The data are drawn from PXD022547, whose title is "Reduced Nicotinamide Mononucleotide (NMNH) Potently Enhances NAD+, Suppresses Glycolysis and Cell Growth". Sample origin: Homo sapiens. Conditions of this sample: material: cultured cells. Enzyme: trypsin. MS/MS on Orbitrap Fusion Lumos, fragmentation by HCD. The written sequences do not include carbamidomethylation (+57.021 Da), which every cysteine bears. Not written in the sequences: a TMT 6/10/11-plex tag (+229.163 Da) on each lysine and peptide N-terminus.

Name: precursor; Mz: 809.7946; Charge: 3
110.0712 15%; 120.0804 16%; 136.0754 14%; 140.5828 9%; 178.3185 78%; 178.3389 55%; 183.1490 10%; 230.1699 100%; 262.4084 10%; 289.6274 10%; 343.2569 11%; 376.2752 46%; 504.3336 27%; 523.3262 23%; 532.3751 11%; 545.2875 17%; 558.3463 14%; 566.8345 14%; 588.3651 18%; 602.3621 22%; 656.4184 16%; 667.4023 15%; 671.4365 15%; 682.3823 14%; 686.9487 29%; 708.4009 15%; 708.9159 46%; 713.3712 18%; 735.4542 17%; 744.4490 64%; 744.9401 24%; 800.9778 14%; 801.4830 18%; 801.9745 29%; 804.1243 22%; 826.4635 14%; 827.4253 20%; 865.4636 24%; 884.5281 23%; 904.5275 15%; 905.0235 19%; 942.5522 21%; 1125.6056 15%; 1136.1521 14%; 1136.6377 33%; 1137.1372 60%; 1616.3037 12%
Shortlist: {"LVMKDSAVNAICYGAK": "99%"}
PTMs: only the fixed ones
Precursor error: -0.6 ppm
Matched intensity: 35%
Bond coverage: 10 of 15
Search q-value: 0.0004
Source protein: H/ACA ribonucleoprotein complex subunit DKC1 (DKC1, O60832)
Organism: Homo sapiens
Measured neutral mass: 2426.362 Da
Order not shown by the fragments: V2-D5, A10-I11, G14-A15
Labelled peaks:
376.2752: y1
504.3336: y3
667.4023: y4
827.4253: y5
1125.6056: y8
343.2569: b1
523.3262: b5(2+)
566.8345: b6(2+)
602.3621: b7(2+)
708.9159: b9(2+)
800.9778: b11(2+)
804.1243: precursor-17(3+)
136.0754: Y immonium
230.1699: cleaved tag
801.4830: b11(2+) isotope